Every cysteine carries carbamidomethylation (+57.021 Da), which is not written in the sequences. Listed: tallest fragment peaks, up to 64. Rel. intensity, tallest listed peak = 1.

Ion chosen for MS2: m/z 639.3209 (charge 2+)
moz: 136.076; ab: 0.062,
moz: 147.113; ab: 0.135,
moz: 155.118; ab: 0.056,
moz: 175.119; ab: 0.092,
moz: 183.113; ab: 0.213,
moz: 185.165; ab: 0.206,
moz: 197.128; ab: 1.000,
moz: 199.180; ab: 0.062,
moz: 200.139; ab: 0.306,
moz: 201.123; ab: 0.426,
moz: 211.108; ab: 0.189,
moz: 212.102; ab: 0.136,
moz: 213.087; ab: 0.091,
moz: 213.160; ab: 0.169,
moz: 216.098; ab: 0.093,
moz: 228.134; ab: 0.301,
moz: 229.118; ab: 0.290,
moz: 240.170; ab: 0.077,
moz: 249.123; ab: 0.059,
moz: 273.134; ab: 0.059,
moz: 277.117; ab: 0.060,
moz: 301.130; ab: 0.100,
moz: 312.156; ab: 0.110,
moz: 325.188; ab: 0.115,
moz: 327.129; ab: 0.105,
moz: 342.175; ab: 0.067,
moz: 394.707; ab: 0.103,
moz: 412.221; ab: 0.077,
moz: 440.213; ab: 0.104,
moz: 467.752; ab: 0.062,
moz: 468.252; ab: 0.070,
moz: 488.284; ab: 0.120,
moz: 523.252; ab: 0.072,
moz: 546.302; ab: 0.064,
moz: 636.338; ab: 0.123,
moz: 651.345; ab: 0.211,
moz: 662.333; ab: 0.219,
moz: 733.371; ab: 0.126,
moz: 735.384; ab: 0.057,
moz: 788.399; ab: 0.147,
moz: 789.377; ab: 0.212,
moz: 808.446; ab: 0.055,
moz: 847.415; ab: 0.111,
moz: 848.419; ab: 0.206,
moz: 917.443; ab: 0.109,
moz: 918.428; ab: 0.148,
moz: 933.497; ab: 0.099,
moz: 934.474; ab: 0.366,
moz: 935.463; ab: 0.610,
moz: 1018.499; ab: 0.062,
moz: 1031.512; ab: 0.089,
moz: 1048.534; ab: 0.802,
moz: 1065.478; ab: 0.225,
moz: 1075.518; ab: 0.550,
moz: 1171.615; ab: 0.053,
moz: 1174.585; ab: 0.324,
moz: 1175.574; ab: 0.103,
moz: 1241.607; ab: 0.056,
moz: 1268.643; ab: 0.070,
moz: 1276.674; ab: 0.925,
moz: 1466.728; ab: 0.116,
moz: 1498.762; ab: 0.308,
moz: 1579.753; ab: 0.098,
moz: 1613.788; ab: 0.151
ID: VLFEGSGTGPGEK
Conf.: good, 90%
PTMs: none | Backbone bonds with an ion: 6 of 12 | Observed mass: 1276.627 Da | Stretches of unproven order: V1-L2, S6-G9, P10-E12
Peak annotations:
y11	1065.478
y9	789.377
b9	848.419
a2	185.165
b2	213.160
y10	918.428
y1	147.113
y4-H2O	412.221
b5	546.302

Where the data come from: This one is from Nematostella vectensis. The enzyme used for digestion was trypsin. Mass spectrometer: Q Exactive. Processing: isotope clusters collapsed and converted to charge 1; other peaks left as measured.